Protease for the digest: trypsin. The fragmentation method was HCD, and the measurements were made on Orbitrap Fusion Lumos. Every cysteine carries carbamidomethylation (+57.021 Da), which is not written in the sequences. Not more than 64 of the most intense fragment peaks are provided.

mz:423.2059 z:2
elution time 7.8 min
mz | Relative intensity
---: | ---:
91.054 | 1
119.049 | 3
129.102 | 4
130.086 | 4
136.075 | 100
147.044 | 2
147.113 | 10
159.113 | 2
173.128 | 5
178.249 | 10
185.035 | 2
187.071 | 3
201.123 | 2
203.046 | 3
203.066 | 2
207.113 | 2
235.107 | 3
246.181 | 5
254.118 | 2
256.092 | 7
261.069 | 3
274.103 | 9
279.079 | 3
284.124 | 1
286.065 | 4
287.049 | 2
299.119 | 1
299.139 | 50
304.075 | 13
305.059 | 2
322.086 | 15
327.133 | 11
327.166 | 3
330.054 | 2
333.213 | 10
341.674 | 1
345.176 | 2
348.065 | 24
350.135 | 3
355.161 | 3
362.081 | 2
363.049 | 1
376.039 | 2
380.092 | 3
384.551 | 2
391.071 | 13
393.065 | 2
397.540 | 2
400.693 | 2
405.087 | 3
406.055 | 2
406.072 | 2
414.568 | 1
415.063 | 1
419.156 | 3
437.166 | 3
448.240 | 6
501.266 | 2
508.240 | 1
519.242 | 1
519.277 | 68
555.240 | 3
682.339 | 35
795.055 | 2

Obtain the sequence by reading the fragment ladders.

Neutral precursor mass: 844.397 Da, from m/z 423.2059 at charge 2+.

y ions read from the C-terminal end; the starting point is water plus a proton (19.018):
y1 147.113: +128.095 = K
y2 246.181: +99.068 = V
y3 333.213: +87.032 = S
y4 448.240: +115.027 = D
y5 519.277: +71.037 = A
y6 682.339: +163.062 = Y
Delta mass, final y ion to intact peptide (MH+): 163.07 = Y

Assigned peptide YYADSVK, theoretical mass 844.397 Da.

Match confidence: 99%
Ion assignments:
129.10 y1-H2O
130.09 y1-NH3
136.08 imm Y
147.11 y1
187.07 internal AD
203.07 internal DS
207.11 internal YA-CO
235.11 internal YA
246.18 y2
256.09 internal ADS-H2O
274.10 internal ADS
299.14 a2
327.13 b2
333.21 y3
341.67 y6^2+
350.14 internal YAD
437.17 internal YADS
448.24 y4
501.27 y5-H2O
519.28 y5
682.34 y6